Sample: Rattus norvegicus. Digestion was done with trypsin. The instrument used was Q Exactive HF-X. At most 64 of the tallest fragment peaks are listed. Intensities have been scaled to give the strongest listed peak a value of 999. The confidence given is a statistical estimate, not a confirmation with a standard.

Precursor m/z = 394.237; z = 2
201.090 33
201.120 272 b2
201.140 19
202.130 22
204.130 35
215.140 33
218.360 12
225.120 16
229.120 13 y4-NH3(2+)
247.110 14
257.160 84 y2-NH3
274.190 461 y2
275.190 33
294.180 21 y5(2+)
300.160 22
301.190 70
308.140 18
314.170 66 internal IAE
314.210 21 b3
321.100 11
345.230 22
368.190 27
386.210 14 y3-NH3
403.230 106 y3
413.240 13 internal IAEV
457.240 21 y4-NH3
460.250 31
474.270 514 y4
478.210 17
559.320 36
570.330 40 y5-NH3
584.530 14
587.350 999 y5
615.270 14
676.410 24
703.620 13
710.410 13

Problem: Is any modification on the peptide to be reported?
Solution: No, none.

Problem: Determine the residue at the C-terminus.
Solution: Arginine, written R.

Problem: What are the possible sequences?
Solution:
#1 SIIAEVR (85%)
#2 SILAEVR (10%)
These differ only by I and L, which have the same mass.

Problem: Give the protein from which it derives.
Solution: Keratin, type II cytoskeletal 73 (Krt73, Q6IG03), residues 300 to 306 (shared; other genes: 4).

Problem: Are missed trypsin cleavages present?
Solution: Missed sites: 0.

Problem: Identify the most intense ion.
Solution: The peak at m/z 587.350 is y5: the last 5 residues (IAEVR), charge 1+.